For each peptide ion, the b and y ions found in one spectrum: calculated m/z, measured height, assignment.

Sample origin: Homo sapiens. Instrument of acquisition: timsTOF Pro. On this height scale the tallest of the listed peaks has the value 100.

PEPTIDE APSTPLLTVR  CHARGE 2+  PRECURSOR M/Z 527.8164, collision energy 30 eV
1. 256.129/37 b3
2. 357.177/34 b4
3. 375.235/49 y3
4. 488.319/10 y4
5. 601.403/19 y5
6. 698.456/100 y6
7. 799.504/41 y7
8. 886.536/71 y8
9. 983.588/22 y9

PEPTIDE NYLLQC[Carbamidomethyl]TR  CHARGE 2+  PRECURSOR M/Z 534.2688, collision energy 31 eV
1. 276.167/21 y2
2. 278.114/12 b2
3. 391.198/42 b3
4. 436.197/7 y3
5. 564.256/90 y4
6. 677.340/79 y5
7. 790.424/100 y6
8. 953.487/10 y7

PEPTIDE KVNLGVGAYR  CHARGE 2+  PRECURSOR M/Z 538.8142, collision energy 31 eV
1. 342.214/25 b3
2. 409.219/36 y3
3. 455.298/25 b4
4. 466.241/21 y4
5. 512.319/25 b5
6. 565.309/16 y5
7. 611.388/12 b6
8. 622.331/82 y6
9. 735.415/16 y7
10. 739.446/12 b8
11. 849.458/100 y8
12. 948.526/47 y9

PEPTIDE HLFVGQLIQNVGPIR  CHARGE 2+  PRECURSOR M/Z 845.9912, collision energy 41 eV
1. 251.150/46 b2
2. 385.256/73 y3
3. 398.219/100 b3
4. 442.277/54 y4
5. 497.287/36 b4
6. 541.346/42 y5
7. 655.389/34 y6
8. 682.367/39 b6
9. 783.447/27 y7
10. 795.451/45 b7
11. 896.531/92 y8
12. 908.535/33 b8
13. 1009.615/41 y9
14. 1036.594/33 b9
15. 1137.674/32 y10
16. 1150.637/35 b10
17. 1194.695/29 y11
18. 1293.764/75 y12
19. 1440.832/25 y13

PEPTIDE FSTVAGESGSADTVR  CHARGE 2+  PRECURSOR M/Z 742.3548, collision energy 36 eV
1. 235.108/4 b2
2. 274.187/4 y2
3. 336.155/17 b3
4. 375.235/11 y3
5. 435.224/12 b4
6. 490.262/9 y4
7. 506.261/10 b5
8. 561.299/9 y5
9. 563.282/5 b6
10. 648.331/19 y6
11. 692.325/6 b7
12. 705.353/55 y7
13. 779.357/5 b8
14. 792.385/62 y8
15. 836.378/3 b9
16. 921.427/19 y9
17. 923.411/2 b10
18. 978.449/100 y10
19. 1049.486/100 y11
20. 1109.475/4 b12
21. 1148.554/9 y12
22. 1210.522/2 b13
23. 1249.602/4 y13
24. 1309.591/2 b14
25. 1336.634/1 y14

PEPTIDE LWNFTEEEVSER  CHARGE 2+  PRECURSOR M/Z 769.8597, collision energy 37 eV
1. 391.194/82 y3
2. 414.214/86 b3
3. 561.282/66 b4
4. 619.305/67 y5
5. 662.330/75 b5
6. 748.347/65 y6
7. 877.390/57 y7
8. 920.415/48 b7
9. 978.437/100 y8
10. 1125.506/62 y9
11. 1239.549/76 y10
12. 1364.600/65 b11

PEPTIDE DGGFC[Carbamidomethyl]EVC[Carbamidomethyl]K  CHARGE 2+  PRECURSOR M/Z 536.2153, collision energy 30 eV
1. 230.077/25 b3
2. 307.143/29 y2
3. 377.146/31 b4
4. 406.212/53 y3
5. 535.254/92 y4
6. 537.176/16 b5
7. 666.219/17 b6
8. 695.285/100 y5
9. 765.287/14 b7
10. 842.354/52 y6
11. 899.375/72 y7
12. 956.396/18 y8